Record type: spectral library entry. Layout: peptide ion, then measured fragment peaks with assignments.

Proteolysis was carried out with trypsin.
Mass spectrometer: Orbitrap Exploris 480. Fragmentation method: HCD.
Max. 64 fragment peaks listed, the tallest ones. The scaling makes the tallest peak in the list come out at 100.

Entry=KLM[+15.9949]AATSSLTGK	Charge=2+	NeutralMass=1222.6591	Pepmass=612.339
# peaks
129.103/100 y1-H2O
580.342/75 precursor-CH4SO 2+
204.136/42 y2
982.493/41 y10
835.458/39 y9
918.490/35 y10-CH4SO
305.184/34 y3
603.830/31 precursor-NH3 2+
603.337/27 precursor-H2O 2+
1095.581/25 y11
764.418/25 y8
1031.581/22 y11-CH4SO
693.384/21 y7
806.412/14 b8
147.114/13 y1
242.187/13 b2
101.108/13 a1
821.359/12
592.330/10 y6
1020.542/10 b10
594.327/10
186.125/8 y2-H2O
197.167/8
130.087/8 y1-NH3
460.259/8 b4
389.223/7 b3
411.188/7
402.184/7
562.816/6
1002.539/6 b10-H2O
418.269/6 y4
788.399/6 b8-H2O
325.226/6 b3-CH4SO
586.360/6
199.182/6
571.828/6
227.177/6
512.292/6
956.537/6
531.303/5 b5
548.295/5 y11 2+
901.484/5 b9-H2O
1077.569/5 b11
855.485/5
571.335/5
590.324/5
891.477/5
723.436/4
467.300/4 b5-CH4SO
451.248/4 b9-H2O 2+
505.300/4 y5
225.161/4 b2-NH3
510.774/4 b10 2+
332.165/4 internal LM[+15.9949]A
385.701/4
539.289/4 b11 2+
261.129/4 internal LM[+15.9949]
660.301/4
224.177/4 b2-H2O
938.543/4
251.153/4
197.131/4
803.361/4
503.304/4 a5
How sure: 99%

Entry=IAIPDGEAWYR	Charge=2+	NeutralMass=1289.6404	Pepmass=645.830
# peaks
993.448/100 y8
497.227/41 y8 2+
185.130/39 b2
128.082/28
781.365/25 y6
875.495/17
896.404/14 y7
110.072/13
511.289/12
615.351/11
833.372/11
1021.566/9
120.082/9
595.303/9 y4
157.135/9 a2
129.103/9
704.328/8
876.972/7
175.121/7 y1
239.117/7
691.389/7
804.468/7
553.773/6 y9 2+
625.394/6
578.306/6
624.385/6
924.514/5
887.483/5
136.077/5 imm. Y
1089.592/5
577.302/5
988.534/5
1106.539/5 y9
728.420/5
933.515/5
1177.561/5 y10
804.920/4
536.962/4
710.375/4
584.986/4
416.716/4
110.387/4
244.093/4
318.131/4
772.459/4
656.279/4
272.174/4
823.458/4
898.515/4
835.362/4
253.193/4
524.261/4 y3
465.241/4
102.056/4 imm. E
243.136/4
803.460/4
300.123/4
805.448/3
213.087/3 internal PD
211.119/3
121.022/3
120.257/3
488.220/3 y8-H2O 2+
484.000/3
How sure: 99%

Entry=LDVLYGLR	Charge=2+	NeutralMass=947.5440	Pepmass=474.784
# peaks
508.291/100 y4
621.376/84 y5
720.443/77 y6
835.471/65 y7
217.135/54
703.402/52
229.119/51 b2
245.130/40
850.473/37
604.336/35 b5
201.124/30 a2
328.190/29 b3
345.226/23 y3
275.173/20
175.120/15 y1
183.114/11
129.103/11
120.081/10
390.201/10
503.285/9
185.166/9 internal VL-CO
147.114/8
491.261/8 y4-NH3
143.119/8 internal GL-CO
344.197/6
282.183/5
778.373/5
187.110/4
703.547/4
213.162/4 internal VL
508.194/3
130.087/3
136.077/3 imm. Y
171.113/3 internal GL
219.150/3
115.088/3
157.135/2
187.146/2
176.238/2
How sure: 99%